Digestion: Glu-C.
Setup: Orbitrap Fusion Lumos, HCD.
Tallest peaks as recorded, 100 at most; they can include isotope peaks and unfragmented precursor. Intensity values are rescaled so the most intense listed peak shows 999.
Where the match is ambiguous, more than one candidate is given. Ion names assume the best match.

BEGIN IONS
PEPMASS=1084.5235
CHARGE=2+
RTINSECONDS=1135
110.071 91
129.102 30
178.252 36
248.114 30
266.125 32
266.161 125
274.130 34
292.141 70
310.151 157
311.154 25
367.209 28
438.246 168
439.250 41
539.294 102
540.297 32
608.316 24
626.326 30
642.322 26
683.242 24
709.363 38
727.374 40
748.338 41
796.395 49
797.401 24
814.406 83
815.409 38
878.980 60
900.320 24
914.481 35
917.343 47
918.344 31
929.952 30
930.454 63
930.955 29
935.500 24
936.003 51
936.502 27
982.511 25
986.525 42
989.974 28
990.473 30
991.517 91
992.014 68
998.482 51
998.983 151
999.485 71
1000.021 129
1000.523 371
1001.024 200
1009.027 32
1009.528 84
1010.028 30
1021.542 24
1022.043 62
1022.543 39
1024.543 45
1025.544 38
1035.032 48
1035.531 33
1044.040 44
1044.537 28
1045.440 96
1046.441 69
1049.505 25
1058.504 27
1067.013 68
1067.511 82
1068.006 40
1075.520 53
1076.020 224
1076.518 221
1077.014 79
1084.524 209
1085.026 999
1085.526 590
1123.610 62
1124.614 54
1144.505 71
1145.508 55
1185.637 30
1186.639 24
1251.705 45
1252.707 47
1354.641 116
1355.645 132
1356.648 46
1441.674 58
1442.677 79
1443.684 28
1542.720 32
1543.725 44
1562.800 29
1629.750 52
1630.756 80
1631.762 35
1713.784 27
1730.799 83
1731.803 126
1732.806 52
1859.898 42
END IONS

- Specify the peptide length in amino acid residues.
  19 residues long.

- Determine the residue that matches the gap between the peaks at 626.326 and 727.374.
  The gap amounts to 101.048; the matching residue is threonine (T) at residue mass 101.048.

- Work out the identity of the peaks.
  683.242: y5, 917.343: y7 +SF, 1045.440: y8 +K, 1144.505: y9 +V, 1354.641: y11 +PI, 1441.674: y12 +S, 1542.720: y13 +T, 1629.750: y14 +S, 1730.799: y15 +T, 929.952: y16^2 +K, 998.482: y17^2 +H, 310.151: b3 +ATH, 438.246: b4 +K, 539.294: b5 +T, 626.326: b6 +S, 727.374: b7 +T, 814.406: b8 +S, 1024.543: b10 +PI, 1123.610: b11 +V, 1251.705: b12 +K, 935.500: b17^2, 1000.021: b18^2 +E, 900.320: y7-NH3, 1713.784: y15-NH3, 989.974: y17-NH3^2, 292.141: b3-H2O, 608.316: b6-H2O, 709.363: b7-H2O, 796.395: b8-H2O, 991.517: b18-NH3^2, 1075.520: parent-H2O^2, 1076.020: parent-NH3^2, 1084.524: parent^2, 266.161: int(HK), 367.209: int(THK), 110.071: H immonium, 311.154: b3 iso1, 439.250: b4 iso1, 540.297: b5 iso1, 797.401: b8-H2O iso1, 815.409: b8 iso1, 918.344: y7 iso1, 930.454: y16^2 iso1, 930.955: y16^2 iso2, 936.003: b17^2 iso1, 936.502: b17^2 iso2, 990.473: y17-NH3^2 iso1, 992.014: b18-NH3^2 iso1, 1025.544: b10 iso1, 1046.441: y8 iso1, 1076.518: parent-NH3^2 iso1, 1077.014: parent-NH3^2 iso2, 1124.614: b11 iso1, 1145.508: y9 iso1, 1252.707: b12 iso1, 1355.645: y11 iso1, 1356.648: y11 iso2, 1442.677: y12 iso1, 1443.684: y12 iso2, 1543.725: y13 iso1, 1630.756: y14 iso1, 1631.762: y14 iso2, 1731.803: y15 iso1, 1732.806: y15 iso2

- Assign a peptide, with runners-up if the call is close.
  ATHKTSTSPIVKSFNRNEC[+47.9847]
Match confidence: 0.90

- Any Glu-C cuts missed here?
  The peptide has 1, after E18.